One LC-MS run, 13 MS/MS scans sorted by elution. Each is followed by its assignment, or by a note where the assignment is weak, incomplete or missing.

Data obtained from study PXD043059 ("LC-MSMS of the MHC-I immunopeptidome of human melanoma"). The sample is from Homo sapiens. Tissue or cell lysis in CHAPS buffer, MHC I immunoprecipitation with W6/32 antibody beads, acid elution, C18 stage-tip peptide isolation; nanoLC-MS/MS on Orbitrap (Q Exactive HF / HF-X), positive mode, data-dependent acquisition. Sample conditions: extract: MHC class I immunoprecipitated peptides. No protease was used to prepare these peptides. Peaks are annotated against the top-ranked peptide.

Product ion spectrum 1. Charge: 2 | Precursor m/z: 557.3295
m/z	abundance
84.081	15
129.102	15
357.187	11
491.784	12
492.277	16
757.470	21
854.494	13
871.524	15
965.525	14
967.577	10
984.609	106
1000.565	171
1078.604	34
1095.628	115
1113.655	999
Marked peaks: 84.081 is imm(K-17), 357.187 is b3, 491.784 is b8^2, 757.470 is y6, 854.494 is b7, 965.525 is b8-17, 967.577 is y8-17, 984.609 is y8, 1113.655 is prec
Sequences that fit:
1. EARKRVNQL	0.90

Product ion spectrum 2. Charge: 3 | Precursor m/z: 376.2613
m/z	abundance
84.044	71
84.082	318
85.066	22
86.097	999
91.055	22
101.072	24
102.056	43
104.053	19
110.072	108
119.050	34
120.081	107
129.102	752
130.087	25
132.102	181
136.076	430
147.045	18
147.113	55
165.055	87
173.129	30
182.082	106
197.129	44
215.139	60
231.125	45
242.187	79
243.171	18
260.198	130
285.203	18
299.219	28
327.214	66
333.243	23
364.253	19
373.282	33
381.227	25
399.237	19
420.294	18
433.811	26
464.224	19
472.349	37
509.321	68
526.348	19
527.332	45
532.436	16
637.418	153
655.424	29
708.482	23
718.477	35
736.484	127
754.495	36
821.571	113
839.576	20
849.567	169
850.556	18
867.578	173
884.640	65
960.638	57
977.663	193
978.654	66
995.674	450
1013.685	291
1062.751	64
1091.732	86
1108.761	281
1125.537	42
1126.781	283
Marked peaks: 84.044 is imm(E-18), 84.082 is imm(K-17), 86.097 is imm(L/I), 102.056 is a1, 132.102 is y1, 215.139 is a2, 242.187 is y2-18, 243.171 is y2-17, 260.198 is y2, 285.203 is RK internal, 373.282 is y3, 381.227 is b3-18, 399.237 is b3, 472.349 is y4, 509.321 is b4-18, 527.332 is b4, 637.418 is b5-18, 655.424 is b5, 736.484 is b6-18, 754.495 is b6, 849.567 is b7-18, 850.556 is b7-17, 867.578 is b7, 884.640 is y7, 977.663 is b8-18, 978.654 is b8-17, 995.674 is b8
Sequences that fit:
1. EIRKKVLKI	0.99

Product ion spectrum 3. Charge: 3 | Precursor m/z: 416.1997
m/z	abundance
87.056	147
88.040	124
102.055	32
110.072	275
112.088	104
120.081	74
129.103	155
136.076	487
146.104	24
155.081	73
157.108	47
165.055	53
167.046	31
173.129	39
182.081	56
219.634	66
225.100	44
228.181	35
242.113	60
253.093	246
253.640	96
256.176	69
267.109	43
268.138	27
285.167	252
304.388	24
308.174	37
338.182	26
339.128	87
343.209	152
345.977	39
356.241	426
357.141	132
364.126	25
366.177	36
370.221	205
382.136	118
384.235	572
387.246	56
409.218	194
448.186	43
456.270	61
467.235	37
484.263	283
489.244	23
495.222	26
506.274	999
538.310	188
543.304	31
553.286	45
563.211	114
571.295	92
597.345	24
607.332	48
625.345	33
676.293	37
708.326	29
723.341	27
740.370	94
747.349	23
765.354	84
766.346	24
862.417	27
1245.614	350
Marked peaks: 87.056 is imm(N), 88.040 is imm(D), 102.055 is imm(E), 110.072 is imm(H), 112.088 is imm(R-17), 120.081 is b2-17^2, 136.076 is imm(Y), 182.081 is y1, 228.181 is a2, 256.176 is b2, 364.126 is DHE-18 internal, 366.177 is LDH internal, 370.221 is b3, 382.136 is DHE internal, 448.186 is y3, 456.270 is a4, 467.235 is b4-17, 484.263 is b4, 495.222 is LDHE internal, 543.304 is a5, 553.286 is b5-18, 563.211 is y4, 571.295 is b5, 676.293 is y5
Sequences that fit:
1. RVNNSLDHEY	0.99
Probable second peptide in the scan: RQVPGSDPARY/3 at m/z 415.88, with 285.167 is b2, 338.182 is y2, 384.235 is b3, 409.218 is y3, 506.274 is y4, 538.310 is b5, 625.345 is b6, 740.370 is b7, 765.354 is y7

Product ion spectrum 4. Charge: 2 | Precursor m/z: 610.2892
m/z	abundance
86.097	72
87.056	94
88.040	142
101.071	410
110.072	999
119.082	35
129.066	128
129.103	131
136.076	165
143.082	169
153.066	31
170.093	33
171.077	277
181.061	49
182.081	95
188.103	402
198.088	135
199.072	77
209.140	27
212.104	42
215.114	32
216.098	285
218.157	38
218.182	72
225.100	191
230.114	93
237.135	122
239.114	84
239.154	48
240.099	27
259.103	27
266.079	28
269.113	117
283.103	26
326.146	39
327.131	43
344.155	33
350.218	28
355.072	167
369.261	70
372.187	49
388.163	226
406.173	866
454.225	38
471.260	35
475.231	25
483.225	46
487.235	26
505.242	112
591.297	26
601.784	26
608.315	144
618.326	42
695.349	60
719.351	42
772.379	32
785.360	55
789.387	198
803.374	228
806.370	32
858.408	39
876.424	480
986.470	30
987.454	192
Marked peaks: 86.097 is imm(L/I), 87.056 is a1, 101.071 is imm(Q), 110.072 is imm(H), 136.076 is imm(Y), 182.081 is y1, 188.103 is a2, 198.088 is b2-18, 199.072 is b2-17, 209.140 is VH-28 internal, 212.104 is TQ-18 internal, 216.098 is b2, 225.100 is HS internal, 230.114 is TQ internal, 237.135 is VH internal, 259.103 is SGN internal, 269.113 is y2, 326.146 is b3-18, 327.131 is b3-17, 344.155 is b3, 350.218 is LVH internal, 372.187 is SGNL internal, 388.163 is y3-18, 406.173 is y3, 487.235 is y4-18, 505.242 is y4, 618.326 is y5, 789.387 is y7, 858.408 is y8-18, 876.424 is y8, 986.470 is y9-18, 987.454 is y9-17
Sequences that fit:
1. NTQSGNLVHSY	0.99

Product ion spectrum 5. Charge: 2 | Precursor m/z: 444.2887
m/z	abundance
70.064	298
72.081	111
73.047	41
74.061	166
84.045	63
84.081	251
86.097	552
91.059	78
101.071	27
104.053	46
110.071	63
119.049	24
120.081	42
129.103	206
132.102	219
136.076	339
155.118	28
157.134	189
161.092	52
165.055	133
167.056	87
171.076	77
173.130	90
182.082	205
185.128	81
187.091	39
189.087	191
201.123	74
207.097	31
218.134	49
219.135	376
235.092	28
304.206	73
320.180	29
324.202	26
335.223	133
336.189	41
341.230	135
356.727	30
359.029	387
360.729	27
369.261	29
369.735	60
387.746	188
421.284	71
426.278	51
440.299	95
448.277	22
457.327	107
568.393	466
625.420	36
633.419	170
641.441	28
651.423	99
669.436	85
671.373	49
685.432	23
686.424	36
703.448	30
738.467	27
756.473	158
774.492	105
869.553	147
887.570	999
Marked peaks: 72.081 is imm(V), 74.061 is imm(T), 84.081 is imm(K-17), 86.097 is imm(L/I), 132.102 is y1, 157.134 is a2, 185.128 is b2, 201.123 is y2-18, 219.135 is y2, 320.180 is y3, 324.202 is b3-17, 335.223 is b6^2, 341.230 is b3, 369.261 is LRV internal, 369.735 is b7-18^2, 440.299 is b4, 448.277 is y4, 568.393 is b5, 651.423 is b6-18, 669.436 is b6, 685.432 is y6-18, 686.424 is y6-17, 703.448 is y6, 738.467 is b7-18, 756.473 is b7, 887.570 is prec
Sequences that fit:
1. ALRVKTSL	0.90

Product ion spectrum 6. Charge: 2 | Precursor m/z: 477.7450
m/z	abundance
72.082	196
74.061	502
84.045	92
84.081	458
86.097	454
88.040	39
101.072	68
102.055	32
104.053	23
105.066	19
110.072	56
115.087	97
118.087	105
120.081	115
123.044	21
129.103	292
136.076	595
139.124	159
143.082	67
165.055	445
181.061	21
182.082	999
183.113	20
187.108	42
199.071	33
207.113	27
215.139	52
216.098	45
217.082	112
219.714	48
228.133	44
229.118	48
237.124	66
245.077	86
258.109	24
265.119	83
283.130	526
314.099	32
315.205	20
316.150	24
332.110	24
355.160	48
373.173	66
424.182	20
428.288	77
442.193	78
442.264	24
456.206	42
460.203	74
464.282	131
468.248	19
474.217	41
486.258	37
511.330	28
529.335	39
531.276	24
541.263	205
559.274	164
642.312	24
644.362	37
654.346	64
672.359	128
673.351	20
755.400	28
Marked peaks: 72.082 is imm(V), 74.061 is imm(T), 84.045 is imm(E-18), 84.081 is imm(K-17), 86.097 is imm(L/I), 88.040 is a1, 102.055 is imm(E), 136.076 is imm(Y), 182.082 is y1, 187.108 is SV internal, 215.139 is IT internal, 217.082 is a2, 245.077 is b2, 265.119 is y2-18, 283.130 is y2, 315.205 is KSV internal, 355.160 is b3-18, 373.173 is b3, 428.288 is KSVI internal, 442.193 is b4-18, 460.203 is b4, 531.276 is a5, 541.263 is b5-18, 559.274 is b5, 644.362 is a6, 654.346 is b6-18, 672.359 is b6, 755.400 is b7-18
Sequences that fit:
1. DEKSVITY	0.98

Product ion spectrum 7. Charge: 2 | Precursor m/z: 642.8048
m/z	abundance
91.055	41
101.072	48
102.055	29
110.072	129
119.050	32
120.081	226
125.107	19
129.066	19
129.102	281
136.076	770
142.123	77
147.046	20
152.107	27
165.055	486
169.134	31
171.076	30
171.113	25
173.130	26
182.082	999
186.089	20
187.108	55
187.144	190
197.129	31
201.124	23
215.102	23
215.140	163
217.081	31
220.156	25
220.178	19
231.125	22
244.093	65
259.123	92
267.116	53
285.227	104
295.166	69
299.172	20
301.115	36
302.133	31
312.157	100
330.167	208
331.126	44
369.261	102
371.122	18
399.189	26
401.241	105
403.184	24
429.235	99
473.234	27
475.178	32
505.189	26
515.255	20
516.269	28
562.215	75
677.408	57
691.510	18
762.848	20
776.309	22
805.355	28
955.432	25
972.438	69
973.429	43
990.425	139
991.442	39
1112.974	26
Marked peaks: no ion series assigned
Sequences that fit: no reliable match

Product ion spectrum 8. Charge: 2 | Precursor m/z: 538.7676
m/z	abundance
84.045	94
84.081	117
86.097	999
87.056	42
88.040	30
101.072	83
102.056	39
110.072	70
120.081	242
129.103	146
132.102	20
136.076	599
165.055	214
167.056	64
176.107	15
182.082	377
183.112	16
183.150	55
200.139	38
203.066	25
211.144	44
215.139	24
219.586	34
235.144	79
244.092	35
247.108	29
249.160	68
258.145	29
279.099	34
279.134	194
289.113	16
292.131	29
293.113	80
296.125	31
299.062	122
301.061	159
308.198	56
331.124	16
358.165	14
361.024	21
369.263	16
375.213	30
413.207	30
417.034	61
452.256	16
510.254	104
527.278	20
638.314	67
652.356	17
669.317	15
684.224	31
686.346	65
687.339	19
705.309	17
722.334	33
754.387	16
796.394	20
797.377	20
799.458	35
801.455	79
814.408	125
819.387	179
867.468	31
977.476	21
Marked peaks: 84.045 is imm(Q-17), 86.097 is imm(L/I), 88.040 is imm(D), 101.072 is imm(Q), 136.076 is imm(Y), 182.082 is y1, 183.150 is LP-28 internal, 203.066 is SD internal, 211.144 is LP internal, 244.092 is DQ internal, 258.145 is b3, 292.131 is y2-18, 293.113 is y2-17, 308.198 is LPP internal, 331.124 is SDQ internal, 452.256 is b5, 510.254 is PPLSD internal, 638.314 is PPLSDQ internal, 652.356 is b7, 705.309 is y6-17, 722.334 is y6, 819.387 is y7
Sequences that fit:
1. SGLPPLSDQY	0.90

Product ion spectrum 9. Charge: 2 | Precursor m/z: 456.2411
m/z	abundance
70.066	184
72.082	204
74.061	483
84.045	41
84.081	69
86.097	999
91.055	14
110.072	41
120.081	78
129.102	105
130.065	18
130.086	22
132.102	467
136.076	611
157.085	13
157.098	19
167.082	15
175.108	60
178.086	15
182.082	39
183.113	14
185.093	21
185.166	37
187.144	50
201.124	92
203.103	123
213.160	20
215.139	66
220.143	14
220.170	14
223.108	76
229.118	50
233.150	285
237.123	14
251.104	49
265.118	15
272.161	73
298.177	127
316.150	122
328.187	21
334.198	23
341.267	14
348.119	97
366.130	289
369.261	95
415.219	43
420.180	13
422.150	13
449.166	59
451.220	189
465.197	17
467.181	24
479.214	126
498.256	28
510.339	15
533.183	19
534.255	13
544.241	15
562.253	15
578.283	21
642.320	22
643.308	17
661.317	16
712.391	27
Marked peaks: 72.082 is imm(V), 74.061 is imm(T), 86.097 is imm(L/I), 132.102 is y1, 136.076 is imm(Y), 175.108 is TT-28 internal, 183.113 is VT-18 internal, 185.093 is TT-18 internal, 185.166 is IV-28 internal, 201.124 is VT internal, 203.103 is TT internal, 213.160 is IV internal, 215.139 is y2-18, 223.108 is a2, 229.118 is DI internal, 233.150 is y2, 251.104 is b2, 316.150 is SDI internal, 328.187 is DIV internal, 334.198 is y3, 348.119 is b3-18, 366.130 is b3, 415.219 is SDIV internal, 451.220 is a4, 479.214 is b4, 578.283 is b5, 661.317 is b6-18
Sequences that fit:
1. YSDIVTTL	0.90

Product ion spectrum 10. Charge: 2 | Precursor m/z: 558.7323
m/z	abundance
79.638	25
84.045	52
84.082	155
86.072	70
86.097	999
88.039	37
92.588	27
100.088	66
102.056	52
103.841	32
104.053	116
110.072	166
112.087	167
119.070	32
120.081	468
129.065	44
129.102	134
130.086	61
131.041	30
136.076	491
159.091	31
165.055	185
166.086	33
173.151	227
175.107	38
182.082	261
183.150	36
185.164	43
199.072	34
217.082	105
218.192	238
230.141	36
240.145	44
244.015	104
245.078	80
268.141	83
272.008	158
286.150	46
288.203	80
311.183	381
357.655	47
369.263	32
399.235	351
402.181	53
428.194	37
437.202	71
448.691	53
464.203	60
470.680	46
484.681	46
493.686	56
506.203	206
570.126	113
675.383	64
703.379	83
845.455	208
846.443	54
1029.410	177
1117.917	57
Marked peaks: no ion series assigned
Sequences that fit: none found

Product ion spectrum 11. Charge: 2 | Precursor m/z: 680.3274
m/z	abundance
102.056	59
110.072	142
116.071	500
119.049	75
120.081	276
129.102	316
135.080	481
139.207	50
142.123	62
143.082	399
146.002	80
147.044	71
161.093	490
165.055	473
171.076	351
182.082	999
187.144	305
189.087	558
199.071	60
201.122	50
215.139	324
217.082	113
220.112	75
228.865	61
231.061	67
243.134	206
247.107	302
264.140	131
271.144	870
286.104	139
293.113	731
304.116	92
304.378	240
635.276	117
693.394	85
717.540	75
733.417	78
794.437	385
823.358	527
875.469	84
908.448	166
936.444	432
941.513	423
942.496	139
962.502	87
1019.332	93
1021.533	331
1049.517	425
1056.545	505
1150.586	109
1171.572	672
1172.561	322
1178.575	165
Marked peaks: no ion series assigned
Sequences that fit: no peptide assigned

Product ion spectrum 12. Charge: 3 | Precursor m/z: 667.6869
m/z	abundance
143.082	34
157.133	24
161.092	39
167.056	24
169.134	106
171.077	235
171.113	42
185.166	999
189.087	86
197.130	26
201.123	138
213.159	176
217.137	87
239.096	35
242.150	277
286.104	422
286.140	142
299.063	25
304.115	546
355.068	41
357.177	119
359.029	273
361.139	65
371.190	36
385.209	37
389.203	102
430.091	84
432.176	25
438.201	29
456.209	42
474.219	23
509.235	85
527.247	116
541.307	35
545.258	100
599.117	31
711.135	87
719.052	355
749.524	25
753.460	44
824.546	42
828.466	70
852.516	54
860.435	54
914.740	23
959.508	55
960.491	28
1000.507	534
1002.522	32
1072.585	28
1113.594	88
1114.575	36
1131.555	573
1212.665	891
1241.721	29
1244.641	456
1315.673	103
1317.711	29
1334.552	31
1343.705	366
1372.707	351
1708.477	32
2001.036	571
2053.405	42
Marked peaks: no ion series assigned
Sequences that fit: no confident match

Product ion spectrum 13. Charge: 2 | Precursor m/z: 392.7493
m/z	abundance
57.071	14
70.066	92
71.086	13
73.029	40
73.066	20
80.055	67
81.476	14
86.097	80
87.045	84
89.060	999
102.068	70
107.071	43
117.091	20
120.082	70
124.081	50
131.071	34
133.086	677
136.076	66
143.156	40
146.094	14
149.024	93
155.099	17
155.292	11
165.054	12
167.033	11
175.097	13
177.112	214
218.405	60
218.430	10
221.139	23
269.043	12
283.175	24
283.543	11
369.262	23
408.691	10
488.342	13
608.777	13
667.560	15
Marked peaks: no ion series assigned
Sequences that fit: not identified